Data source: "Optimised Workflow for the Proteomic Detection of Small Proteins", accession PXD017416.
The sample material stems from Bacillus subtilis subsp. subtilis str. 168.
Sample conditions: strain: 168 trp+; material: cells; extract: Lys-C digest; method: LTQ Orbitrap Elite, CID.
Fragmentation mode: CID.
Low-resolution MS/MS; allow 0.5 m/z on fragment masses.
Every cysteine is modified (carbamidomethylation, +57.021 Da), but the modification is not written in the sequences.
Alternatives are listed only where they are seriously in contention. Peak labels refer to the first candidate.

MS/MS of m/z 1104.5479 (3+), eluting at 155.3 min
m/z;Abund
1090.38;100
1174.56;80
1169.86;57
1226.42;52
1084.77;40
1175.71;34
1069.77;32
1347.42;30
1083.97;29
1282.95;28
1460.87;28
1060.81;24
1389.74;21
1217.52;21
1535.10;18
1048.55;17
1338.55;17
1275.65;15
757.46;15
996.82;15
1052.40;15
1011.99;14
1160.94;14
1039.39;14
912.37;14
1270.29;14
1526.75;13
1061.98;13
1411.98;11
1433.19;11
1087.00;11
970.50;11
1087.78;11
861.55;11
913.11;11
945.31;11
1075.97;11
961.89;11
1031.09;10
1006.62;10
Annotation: -
Candidate peptides: unknown
Precursor neutral mass: 3310.622 Da